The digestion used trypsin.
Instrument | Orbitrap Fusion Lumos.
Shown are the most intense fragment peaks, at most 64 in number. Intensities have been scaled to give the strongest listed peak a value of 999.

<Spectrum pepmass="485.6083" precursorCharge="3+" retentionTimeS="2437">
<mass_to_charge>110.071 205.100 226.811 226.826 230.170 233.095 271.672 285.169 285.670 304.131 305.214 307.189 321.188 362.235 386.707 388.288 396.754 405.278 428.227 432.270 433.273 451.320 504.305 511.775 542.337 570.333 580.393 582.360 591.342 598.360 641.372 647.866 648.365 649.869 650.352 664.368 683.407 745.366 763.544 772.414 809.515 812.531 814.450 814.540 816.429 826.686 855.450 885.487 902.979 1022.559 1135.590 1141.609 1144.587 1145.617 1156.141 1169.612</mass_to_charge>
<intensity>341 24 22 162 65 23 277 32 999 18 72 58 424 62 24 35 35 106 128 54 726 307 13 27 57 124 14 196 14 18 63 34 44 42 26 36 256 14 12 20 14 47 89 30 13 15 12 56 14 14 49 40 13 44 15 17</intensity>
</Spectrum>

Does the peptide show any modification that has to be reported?
Yes. On the peptide: a TMTpro tag on the N-terminus and a TMTpro tag on K8.

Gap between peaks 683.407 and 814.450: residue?
The spacing of 131.043 matches methionine (M), whose residue mass is 131.040.

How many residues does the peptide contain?
8 residues long.

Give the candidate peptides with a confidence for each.
(tmtpro)-GAHAMTMK(tmtpro) 0.99

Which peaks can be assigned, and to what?
b3^2 at 285.670; b2 at 433.273; b4^2 at 321.188; Imm-H at 110.071; y1 at 451.320; y3 at 683.407; y2 at 582.360; b6-H2O^2 at 428.227; b3 at 570.333; a2 at 405.278; y4 at 814.450; intact tag at 305.214; b4 at 641.372; b1 at 362.235; a3 at 542.337; y5 at 885.487; y6^2 at 511.775; b5^2 at 386.707; internal-MT-CO at 205.100; internal-MT at 233.095; b5 at 772.414; internal-AMT at 304.131; b6-H2O at 855.450

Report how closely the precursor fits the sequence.
0.0 ppm, based on a calculated m/z of 485.6083.

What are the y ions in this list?
y1, y2, y3, y4, y5 and y6.